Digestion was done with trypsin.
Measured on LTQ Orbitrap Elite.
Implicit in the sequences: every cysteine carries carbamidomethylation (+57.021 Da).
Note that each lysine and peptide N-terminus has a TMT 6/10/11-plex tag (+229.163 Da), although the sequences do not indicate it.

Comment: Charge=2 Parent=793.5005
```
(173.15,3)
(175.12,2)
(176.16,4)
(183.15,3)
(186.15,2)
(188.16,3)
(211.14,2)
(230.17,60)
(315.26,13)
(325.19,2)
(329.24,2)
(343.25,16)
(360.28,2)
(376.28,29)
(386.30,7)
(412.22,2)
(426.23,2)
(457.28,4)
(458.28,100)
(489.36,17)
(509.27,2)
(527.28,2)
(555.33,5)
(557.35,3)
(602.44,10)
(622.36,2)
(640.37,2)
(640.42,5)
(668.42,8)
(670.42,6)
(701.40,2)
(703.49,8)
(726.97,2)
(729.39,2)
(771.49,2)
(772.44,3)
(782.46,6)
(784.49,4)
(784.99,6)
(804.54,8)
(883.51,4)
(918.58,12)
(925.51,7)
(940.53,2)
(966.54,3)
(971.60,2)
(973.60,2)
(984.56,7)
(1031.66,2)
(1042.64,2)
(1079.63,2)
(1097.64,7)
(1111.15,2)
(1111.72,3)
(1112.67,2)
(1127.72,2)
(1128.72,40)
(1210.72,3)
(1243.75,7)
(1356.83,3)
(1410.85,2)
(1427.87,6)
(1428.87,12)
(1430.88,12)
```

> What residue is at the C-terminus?
Lysine, i.e. K.

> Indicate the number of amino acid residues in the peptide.
Number of residues: 10.

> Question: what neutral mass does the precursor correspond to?
M = (m/z − 1.00728) × 2 = 1584.986 Da.

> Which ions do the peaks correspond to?
y1 +K: 376.28
y2 +L: 489.36
y3 +L: 602.44
y4 +T: 703.49
y5 +T: 804.54
y6 +N: 918.58
y7 +I: 1031.66
y8 +P: 1128.72
y9 +D: 1243.75
b1 +L: 343.25
b2 +D: 458.28
b3 +P: 555.33
b4 +I: 668.42
b5 +N: 782.46
b6 +T: 883.51
b7 +T: 984.56
b8 +L: 1097.64
b9 +L: 1210.72
b7-H2O: 966.54
b8-H2O: 1079.63
a1: 315.26
a4: 640.42
parent-H2O 2+: 784.49
parent-NH3 2+: 784.99
int PI-CO: 183.15
int PI: 211.14
int PIN: 325.19
int PINT: 426.23
int PINTT: 527.28
int PINTTL: 640.37
cleaved tag: 230.17

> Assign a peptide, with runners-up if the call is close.
#1 LDPINTTLLK (prob. 99%)

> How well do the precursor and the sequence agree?
A theoretical m/z of 793.5001 puts the error at +0.5 ppm.

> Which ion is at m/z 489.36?
m/z 489.36: y2, the last 2 residues (LK), charge 1+.

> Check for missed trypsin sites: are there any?
No, none.

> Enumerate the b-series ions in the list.
b1, b2, b3, b4, b5, b6, b7, b8 and b9.